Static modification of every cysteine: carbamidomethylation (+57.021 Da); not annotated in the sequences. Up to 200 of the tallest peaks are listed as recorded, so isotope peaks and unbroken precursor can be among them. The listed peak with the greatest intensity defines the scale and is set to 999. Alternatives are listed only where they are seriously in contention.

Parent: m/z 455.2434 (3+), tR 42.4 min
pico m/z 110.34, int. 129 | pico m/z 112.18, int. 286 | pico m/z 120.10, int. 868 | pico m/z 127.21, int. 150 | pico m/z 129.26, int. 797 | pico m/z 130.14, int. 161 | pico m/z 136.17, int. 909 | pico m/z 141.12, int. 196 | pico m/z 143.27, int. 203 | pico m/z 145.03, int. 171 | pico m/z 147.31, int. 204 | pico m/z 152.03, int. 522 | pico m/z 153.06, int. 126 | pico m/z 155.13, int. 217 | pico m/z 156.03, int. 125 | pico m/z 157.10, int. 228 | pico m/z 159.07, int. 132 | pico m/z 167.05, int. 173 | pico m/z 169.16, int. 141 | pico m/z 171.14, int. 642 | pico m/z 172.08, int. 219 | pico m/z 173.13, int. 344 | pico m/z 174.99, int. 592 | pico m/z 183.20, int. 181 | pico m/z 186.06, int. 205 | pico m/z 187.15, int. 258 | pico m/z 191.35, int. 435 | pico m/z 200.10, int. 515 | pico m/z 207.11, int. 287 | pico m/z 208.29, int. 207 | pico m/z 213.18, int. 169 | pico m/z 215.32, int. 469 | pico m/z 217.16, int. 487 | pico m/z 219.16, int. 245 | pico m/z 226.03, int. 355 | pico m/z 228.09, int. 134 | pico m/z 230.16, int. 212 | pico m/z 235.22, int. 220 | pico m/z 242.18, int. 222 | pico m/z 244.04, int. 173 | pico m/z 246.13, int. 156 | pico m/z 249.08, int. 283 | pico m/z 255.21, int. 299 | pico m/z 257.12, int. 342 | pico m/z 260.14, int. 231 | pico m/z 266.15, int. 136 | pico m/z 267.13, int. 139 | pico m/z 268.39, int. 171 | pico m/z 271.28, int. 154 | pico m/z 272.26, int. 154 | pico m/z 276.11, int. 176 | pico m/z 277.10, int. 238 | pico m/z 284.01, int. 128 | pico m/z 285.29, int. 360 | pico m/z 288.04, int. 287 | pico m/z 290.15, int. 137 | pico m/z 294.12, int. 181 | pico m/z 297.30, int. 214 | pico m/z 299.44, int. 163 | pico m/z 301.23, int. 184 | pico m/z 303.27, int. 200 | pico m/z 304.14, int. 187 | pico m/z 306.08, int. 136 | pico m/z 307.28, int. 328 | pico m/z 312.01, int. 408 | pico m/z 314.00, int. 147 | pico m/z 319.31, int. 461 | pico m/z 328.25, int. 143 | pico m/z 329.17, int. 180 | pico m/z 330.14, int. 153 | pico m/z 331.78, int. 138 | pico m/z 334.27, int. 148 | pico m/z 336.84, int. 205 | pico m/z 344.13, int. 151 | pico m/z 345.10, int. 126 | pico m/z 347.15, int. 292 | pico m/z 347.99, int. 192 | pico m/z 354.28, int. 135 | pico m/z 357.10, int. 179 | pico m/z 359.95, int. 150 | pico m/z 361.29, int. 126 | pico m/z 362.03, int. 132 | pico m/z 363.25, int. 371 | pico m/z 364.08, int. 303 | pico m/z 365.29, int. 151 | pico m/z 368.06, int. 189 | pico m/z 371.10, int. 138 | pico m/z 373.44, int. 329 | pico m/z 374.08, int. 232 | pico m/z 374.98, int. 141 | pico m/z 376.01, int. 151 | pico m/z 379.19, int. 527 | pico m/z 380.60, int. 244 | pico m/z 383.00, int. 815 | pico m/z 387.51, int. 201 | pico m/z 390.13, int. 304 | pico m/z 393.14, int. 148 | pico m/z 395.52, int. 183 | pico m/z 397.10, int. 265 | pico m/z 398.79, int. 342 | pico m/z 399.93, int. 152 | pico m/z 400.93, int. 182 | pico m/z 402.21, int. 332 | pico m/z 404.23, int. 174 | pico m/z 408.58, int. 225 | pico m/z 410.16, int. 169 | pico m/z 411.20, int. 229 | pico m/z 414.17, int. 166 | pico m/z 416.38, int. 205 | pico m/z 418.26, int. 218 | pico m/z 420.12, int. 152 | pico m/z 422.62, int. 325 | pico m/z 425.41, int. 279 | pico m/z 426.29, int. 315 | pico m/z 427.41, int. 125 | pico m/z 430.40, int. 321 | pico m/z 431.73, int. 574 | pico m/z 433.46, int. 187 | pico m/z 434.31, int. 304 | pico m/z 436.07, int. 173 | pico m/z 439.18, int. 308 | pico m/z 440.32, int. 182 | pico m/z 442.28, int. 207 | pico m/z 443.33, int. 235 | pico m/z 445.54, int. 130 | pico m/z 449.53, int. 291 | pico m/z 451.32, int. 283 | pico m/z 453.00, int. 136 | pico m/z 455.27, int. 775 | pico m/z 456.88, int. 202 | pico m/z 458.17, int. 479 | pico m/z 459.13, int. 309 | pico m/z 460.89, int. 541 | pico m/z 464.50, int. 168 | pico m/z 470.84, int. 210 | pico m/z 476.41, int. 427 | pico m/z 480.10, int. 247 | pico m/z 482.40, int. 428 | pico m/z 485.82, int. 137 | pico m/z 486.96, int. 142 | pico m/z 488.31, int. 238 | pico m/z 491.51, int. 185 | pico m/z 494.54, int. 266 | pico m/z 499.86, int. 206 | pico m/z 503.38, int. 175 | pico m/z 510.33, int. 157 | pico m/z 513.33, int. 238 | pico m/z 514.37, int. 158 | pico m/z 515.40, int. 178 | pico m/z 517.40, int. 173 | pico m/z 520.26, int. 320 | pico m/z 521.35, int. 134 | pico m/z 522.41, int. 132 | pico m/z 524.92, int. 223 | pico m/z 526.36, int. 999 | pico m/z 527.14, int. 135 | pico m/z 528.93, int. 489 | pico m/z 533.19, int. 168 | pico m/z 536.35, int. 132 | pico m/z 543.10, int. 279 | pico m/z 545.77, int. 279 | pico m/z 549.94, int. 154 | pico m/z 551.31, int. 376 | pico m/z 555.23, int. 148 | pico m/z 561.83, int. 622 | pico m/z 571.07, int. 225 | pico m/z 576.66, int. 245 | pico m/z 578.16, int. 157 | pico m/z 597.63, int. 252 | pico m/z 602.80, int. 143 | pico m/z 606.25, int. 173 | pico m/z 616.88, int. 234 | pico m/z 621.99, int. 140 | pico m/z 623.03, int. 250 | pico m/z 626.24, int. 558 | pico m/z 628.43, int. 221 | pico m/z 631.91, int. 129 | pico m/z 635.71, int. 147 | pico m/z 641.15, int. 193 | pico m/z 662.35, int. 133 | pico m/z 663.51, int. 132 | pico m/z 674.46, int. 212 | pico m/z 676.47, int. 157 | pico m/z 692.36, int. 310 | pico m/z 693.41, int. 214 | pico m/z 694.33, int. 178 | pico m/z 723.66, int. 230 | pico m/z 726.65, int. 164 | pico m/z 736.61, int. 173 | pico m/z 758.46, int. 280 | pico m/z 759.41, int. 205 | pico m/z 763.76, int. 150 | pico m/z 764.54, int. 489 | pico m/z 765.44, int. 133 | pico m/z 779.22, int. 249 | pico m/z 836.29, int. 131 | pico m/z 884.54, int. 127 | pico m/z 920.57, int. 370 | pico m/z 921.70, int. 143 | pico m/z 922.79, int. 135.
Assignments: Imm-F 120.10, b2 171.14, y1 174.99, b3 242.18, y3 379.19, y7^2+ 383.00, y12^3+ 398.79, y9^2+ 460.89, y10^2+ 526.36, y11^2+ 561.83, y13^2+ 626.24, y7 764.54, y7 isotope 765.44, y9 920.57, y9 isotope 921.70
Likeliest peptide: LGAAMGVAAKDFGR 99%
Precursor mass error: +0.4 ppm | Explained intensity: 16% | Cleavages seen: 8 of 13 | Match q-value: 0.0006 | Source protein: Transaldolase (tal, A0AAX3WE21) | Location: 617-630 | Order not shown by the fragments: G6-V7, A8-D11, F12-G13

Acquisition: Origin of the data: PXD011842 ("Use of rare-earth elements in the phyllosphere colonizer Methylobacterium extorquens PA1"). The sample comes from Methylorubrum extorquens PA1. Sample details: strain: PA1; material: bacterial cells. Protease for the digest: trypsin. Recorded with HCD fragmentation (instrument: Orbitrap Fusion). Expect fragment mass errors of up to 0.5 m/z.